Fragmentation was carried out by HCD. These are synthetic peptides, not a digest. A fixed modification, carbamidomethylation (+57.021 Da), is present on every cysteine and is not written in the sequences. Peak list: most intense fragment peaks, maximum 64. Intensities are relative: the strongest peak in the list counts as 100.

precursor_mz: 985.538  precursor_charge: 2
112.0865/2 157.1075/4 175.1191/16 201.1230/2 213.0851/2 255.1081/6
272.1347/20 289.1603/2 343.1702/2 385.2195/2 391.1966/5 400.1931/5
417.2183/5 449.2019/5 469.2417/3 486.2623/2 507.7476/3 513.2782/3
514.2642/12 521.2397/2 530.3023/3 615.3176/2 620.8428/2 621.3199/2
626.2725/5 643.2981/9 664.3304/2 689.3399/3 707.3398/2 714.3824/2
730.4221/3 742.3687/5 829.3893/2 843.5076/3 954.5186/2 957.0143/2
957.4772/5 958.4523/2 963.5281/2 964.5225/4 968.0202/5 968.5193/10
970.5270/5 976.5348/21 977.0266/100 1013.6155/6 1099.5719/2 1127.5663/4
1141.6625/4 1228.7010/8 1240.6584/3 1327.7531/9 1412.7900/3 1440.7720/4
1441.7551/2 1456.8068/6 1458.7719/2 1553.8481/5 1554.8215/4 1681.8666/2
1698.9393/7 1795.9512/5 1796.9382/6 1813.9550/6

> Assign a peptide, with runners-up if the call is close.
RDIEEVSQGLLSLLGANR (very strong)

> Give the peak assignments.
  112.0865 imm(R-NH3)
  157.1075 y1-H2O
  175.1191 y1
  201.1230 LS internal
  255.1081 b2-NH3
  272.1347 b2
  289.1603 y2
  343.1702 y3-NH3
  385.2195 b3
  400.1931 y4-NH3
  417.2183 y4
  486.2623 a4
  507.7476 b9²⁺
  513.2782 y5-NH3
  514.2642 b4
  530.3023 y5
  626.2725 b5-NH3
  643.2981 b5
  730.4221 y7
  742.3687 b6
  829.3893 b7
  843.5076 y8
  957.4772 b8
  976.5348 precursor-H2O²⁺
  977.0266 precursor-NH3²⁺
  1013.6155 y10
  1099.5719 a10
  1127.5663 b10
  1141.6625 y11
  1228.7010 y12
  1240.6584 b11
  1327.7531 y13
  1440.7720 b13
  1456.8068 y14
  1553.8481 b14
  1698.9393 y16
  1795.9512 b17
  1796.9382 y17-NH3
  1813.9550 y17

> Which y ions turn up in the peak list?
y1, y2, y4, y5, y7, y8, y10, y11, y12, y13, y14, y16 and y17.

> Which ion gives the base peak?
Ion precursor-NH3²⁺ is the peak at m/z 977.0266: the whole peptide after loss of ammonia.

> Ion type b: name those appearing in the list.
b2, b3, b4, b5, b6, b7, b8, b9, b10, b11, b13, b14 and b17.

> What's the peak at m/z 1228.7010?
At m/z 1228.7010: y12, corresponding to the last 12 residues (SQGLLSLLGANR), charge 1+.